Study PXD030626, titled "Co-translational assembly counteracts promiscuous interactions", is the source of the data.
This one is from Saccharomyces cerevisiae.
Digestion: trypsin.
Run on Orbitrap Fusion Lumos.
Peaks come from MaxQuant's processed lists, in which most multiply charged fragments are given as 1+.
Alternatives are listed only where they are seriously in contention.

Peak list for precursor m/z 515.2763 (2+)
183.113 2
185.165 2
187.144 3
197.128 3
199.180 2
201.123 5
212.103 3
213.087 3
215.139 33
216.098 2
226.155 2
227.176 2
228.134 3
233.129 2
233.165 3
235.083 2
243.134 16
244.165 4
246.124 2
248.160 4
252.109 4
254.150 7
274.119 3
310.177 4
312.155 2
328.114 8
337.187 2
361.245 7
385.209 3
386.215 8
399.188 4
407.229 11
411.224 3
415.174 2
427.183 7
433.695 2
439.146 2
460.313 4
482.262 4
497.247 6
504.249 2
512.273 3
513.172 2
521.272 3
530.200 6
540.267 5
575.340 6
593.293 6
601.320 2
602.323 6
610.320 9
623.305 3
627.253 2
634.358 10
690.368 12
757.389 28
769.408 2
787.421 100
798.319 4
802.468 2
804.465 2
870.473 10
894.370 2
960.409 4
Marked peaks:
248.160 → y2 +TK
361.245 → y3 +L
460.313 → y4 +V
575.340 → y5 +D
690.368 → y6 +D
787.421 → y7 +P
243.134 → b2 +LE
769.408 → y7-H2O
385.209 → y7-H2O++
215.139 → a2
213.087 → internal PD
328.114 → internal PDD
427.183 → internal PDDV
540.267 → internal PDDVL
Match: LEPDDVLTK (99%)
Calculated monoisotopic mass: 1028.5390 Da
Error: -0.9 ppm
From protein: Uncharacterized protein YOL036W (YOL036W, Q08206)
Location: 163-171
Neutral mass: 1028.538 Da